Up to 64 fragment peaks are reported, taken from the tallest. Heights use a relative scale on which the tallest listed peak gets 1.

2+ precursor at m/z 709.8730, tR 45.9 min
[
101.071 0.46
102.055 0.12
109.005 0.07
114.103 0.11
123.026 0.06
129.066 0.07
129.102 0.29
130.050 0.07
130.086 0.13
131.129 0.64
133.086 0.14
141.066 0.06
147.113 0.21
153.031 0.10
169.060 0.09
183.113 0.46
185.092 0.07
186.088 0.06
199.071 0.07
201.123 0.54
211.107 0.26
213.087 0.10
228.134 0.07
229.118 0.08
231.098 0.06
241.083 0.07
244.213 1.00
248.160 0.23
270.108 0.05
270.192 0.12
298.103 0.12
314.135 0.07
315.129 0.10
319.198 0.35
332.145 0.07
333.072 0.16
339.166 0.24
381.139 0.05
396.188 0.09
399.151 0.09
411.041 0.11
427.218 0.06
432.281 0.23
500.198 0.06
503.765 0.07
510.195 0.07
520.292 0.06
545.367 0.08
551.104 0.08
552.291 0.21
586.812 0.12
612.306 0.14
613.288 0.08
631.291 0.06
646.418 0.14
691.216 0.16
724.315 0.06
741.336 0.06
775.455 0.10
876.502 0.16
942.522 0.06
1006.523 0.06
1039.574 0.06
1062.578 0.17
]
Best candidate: EVQGETETIIATK
Assignment confidence: almost certain, 99%
Also possible: none
Mods: none | Mass error: +1.0 ppm | Share of listed intensity explained: 42% | Bonds covered: 9 of 12 | From protein: General vesicular transport factor p115 (USO1, O60763) | Location: 830-842 | Protein's organism: Homo sapiens | Neutral mass: 1417.731 Da | Order taken from the database: E1-V2, Q3-E5
Fragment annotation:
ion	m/z
imm(Q)	101.071
a1	102.055
y1-18	129.102
y1-17	130.086
y1	147.113
a2	201.123
b2-18	211.107
b2	229.118
y2	248.160
int TET-18	314.135
int QGE	315.129
y3	319.198
int TET	332.145
b3-18	339.166
b4-18	396.188
y4	432.281
y5	545.367
y11-18(2+)	586.812
y6	646.418
y7	775.455
y8	876.502

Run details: The origin of the sample is Homo sapiens. Experimental condition: material: primary macrophages; treatment: uninfected; time: 6 h; extract: phosphopeptide enrichment (iron affinity); method: Q Exactive positive DDA top10 HCD, 110 min gradient. Note that fragmentation was by HCD.